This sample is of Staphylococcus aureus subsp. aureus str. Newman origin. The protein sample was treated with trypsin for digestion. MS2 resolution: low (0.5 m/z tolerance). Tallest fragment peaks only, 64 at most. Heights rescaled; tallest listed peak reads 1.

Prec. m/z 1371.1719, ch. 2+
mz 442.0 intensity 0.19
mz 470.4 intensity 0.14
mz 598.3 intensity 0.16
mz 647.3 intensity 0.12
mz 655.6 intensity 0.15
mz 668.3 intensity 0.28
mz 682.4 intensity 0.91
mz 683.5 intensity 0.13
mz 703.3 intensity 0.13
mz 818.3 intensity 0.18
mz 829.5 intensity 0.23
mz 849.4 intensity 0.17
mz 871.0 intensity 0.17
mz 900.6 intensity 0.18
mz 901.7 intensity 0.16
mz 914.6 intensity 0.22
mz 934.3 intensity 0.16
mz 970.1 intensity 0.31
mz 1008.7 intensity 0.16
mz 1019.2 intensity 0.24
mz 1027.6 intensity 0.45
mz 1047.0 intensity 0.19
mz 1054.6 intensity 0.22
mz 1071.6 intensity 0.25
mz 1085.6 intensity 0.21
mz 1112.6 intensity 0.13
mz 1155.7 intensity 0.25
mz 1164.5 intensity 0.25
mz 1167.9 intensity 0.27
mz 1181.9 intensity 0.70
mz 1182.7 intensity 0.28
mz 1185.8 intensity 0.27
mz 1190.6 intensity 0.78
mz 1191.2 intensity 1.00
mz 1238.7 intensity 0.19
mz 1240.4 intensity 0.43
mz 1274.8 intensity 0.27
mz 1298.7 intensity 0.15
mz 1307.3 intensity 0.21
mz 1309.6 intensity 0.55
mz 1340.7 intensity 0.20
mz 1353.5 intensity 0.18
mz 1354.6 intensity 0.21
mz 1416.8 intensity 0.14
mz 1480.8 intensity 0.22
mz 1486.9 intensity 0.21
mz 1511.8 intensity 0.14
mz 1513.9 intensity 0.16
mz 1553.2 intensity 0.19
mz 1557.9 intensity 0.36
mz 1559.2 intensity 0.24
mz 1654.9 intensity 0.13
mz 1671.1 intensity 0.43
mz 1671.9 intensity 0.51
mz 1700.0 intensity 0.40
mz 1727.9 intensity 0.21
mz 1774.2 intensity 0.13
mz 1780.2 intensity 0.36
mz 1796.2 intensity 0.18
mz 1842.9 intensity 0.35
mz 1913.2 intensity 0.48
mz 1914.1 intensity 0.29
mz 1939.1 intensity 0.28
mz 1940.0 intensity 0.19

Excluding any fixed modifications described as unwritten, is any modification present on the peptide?
Yes. On the peptide: a heavy SILAC label on R10 and a heavy SILAC label on K25.

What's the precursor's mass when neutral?
Multiplying (m/z − 1.00728) by 2 gives a neutral mass of 2740.329 Da.

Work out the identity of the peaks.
{"y4": 470.4, "y6": 682.4, "y7": 829.5, "y8": 900.6, "y10": 1071.6, "y18": 1939.1, "y18(2+)": 970.1, "y19(2+)": 1027.6, "y22(2+)": 1190.6, "y23(2+)": 1240.4, "b10": 1155.7, "b14": 1557.9, "b15": 1671.1, "b16": 1727.9, "b18": 1913.2, "y10-17": 1054.6, "y22-18(2+)": 1181.9, "b8-18": 914.6, "b11-18": 1238.7, "b12-17": 1340.7, "y6 iso1": 683.5, "b15 iso1": 1671.9, "b18 iso1": 1914.1, "y18 iso1": 1940.0}

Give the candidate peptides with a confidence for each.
{"VYVPNDDEGR[Label:13C(6)15N(4)]TTTVIGNAFPDSEVK[Label:13C(6)15N(2)]": "very strong"}

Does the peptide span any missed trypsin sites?
Missed cleavages: none.

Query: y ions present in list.
y4, y6, y7, y8, y10, y18, y19, y22 and y23.

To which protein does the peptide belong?
DNA-directed RNA polymerase subunit beta (rpoB, A6QEJ4), residues 349 to 373.